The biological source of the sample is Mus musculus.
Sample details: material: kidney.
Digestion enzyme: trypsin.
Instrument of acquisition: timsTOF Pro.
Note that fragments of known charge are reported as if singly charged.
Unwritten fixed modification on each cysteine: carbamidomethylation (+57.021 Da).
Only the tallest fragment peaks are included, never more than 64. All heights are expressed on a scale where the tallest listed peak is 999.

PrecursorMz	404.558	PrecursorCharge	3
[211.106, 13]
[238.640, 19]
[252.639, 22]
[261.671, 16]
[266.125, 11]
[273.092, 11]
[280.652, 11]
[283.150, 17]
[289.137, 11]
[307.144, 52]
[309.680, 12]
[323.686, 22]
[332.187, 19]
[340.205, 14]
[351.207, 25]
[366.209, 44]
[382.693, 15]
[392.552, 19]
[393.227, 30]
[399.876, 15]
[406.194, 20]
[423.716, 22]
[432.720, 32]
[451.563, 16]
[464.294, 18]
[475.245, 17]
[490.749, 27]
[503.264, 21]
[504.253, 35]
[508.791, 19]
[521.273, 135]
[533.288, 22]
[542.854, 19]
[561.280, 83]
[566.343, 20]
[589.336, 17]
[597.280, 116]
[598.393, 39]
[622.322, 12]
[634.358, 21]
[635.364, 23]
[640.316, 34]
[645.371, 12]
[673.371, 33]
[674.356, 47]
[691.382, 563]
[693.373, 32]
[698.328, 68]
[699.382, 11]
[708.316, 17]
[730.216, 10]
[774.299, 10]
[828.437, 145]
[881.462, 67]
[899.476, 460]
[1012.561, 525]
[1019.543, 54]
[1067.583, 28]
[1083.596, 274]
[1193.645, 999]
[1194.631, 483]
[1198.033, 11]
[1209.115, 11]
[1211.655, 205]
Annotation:
- b7, 691.382
- y8, 1012.561
- y7, 899.476
- y9, 1083.596
- prec, 1211.655
- y6, 828.437
- b6-17, 561.280
- y2, 307.144
- b7-17, 674.356
- b4-18, 366.209
- b5-17, 504.253
- b7-18, 673.371
- int ALAH, 393.227
- y4, 634.358
- y3-18, 503.264
- b6-18^2+, 280.652
- int AHG, 266.125
Rank 1: QALAHGLK(+86.04)CK
Conf.: 0.90
PTMs: hydroxyisobutyrylation on K8
Formula: C52H90N16O15S
Theoretical neutral mass: 1210.6492 Da
Intensity explained: 49%
Bond coverage: 7 of 9
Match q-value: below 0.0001
From protein: Aconitate hydratase, mitochondrial (Aco2, Q99KI0)
Species: Mus musculus
Precursor neutral mass: 1210.652 Da
Order not fixed by the main ion series: H5-G6, C9-K10